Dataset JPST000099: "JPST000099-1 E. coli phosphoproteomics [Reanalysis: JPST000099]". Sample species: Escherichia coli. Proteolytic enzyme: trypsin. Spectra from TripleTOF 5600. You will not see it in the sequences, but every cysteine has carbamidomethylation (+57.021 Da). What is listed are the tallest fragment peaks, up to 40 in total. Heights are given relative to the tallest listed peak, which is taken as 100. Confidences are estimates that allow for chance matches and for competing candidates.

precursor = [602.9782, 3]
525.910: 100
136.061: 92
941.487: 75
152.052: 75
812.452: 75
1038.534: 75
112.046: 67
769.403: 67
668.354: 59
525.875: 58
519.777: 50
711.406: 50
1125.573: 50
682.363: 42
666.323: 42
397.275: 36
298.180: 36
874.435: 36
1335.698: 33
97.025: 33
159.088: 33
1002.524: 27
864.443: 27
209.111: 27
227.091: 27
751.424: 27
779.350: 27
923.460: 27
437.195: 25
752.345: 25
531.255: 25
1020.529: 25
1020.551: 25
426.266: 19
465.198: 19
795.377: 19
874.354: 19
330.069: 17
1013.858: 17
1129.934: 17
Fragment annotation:
mz,ion
711.406,y5
812.452,y6
941.487,y7
1038.534,y8
519.777,y8++
1125.573,y9
1335.698,y11
668.354,y11++
682.363,b6
923.460,y7-H2O
1020.529,y8-H2O
752.345,b7-NH3
298.180,internal-PLS
779.350,internal-PETWQH
Candidate: NDNKPLSPETWQHLK
Confidence in the match: 0.90
Molecular formula: C80H123N23O25 | Precursor mass error: +3.7 ppm | Cleavages seen: 6 of 14 | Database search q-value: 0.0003 | Species: Escherichia coli | Residues whose order the peaks leave open: N1-K4, P5-L6, W11-K15